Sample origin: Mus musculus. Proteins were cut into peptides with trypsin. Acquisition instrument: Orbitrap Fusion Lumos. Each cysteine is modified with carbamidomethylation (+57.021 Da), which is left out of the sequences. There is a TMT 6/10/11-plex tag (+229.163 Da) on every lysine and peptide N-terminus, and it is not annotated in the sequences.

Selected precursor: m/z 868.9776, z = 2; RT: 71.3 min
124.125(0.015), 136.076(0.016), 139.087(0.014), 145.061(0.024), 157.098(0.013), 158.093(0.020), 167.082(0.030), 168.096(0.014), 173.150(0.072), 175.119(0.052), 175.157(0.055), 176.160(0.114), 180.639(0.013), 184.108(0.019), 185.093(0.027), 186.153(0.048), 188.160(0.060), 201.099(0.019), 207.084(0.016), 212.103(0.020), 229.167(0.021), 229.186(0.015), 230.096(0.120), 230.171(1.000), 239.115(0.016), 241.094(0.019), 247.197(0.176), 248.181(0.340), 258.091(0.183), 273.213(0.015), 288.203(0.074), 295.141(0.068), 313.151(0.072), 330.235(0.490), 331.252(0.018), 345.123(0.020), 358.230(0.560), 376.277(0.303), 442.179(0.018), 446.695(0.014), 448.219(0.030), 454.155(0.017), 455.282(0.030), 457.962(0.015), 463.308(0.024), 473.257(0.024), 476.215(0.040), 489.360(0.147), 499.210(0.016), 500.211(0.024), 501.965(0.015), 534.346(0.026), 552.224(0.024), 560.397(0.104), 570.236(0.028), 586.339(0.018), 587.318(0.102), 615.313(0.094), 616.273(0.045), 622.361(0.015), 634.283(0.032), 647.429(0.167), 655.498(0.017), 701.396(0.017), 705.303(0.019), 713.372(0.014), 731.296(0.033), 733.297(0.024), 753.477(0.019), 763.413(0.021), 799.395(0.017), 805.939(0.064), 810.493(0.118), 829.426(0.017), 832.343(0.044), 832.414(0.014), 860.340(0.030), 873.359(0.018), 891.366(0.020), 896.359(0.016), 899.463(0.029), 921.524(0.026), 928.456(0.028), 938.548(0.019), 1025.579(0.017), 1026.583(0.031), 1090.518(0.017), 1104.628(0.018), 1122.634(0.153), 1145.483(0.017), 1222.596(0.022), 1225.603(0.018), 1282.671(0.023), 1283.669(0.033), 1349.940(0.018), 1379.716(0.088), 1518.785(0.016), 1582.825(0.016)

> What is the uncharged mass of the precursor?
Computed: 1735.941 Da. Method: (m/z − 1.00728) × 2.

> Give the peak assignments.
y1 +K (376.277) | y2 +I (489.360) | y3 +A (560.397) | y4 +S (647.429) | y5 +Y (810.493) | y6 +Q (938.548) | y7 +S (1025.579) | y8 +P (1122.634) | y9 +C (1282.671) | y10 +P (1379.716) | b1 +Q (358.230) | b2 +P (455.282) | b3 +C (615.313) | b5 +PS (799.395) | b7 +QY (1090.518) | y6-NH3 (921.524) | y8-H2O (1104.628) | a1 (330.235) | a3 (587.318) | internal-PSQ-H2O (295.141) | internal-PSQ (313.151) | internal-CPS (345.123) | internal-PCPS (442.179) | internal-PSQY (476.215) | internal-PCPSQ (570.236) | internal-PSQYSA (634.283) | internal-PCPSQY (733.297) | imm(Y) (136.076) | whole tag (230.171) | y9 M+1 (1283.669)

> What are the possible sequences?
QPCPSQYSAIK
Assignment confidence: very high, 99%
Could also be: nothing close

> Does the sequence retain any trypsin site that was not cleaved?
Missed sites: 0.

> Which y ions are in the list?
y1, y2, y3, y4, y5, y6, y7, y8, y9 and y10.

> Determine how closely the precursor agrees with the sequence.
+4.2 ppm, based on a calculated m/z of 868.9739.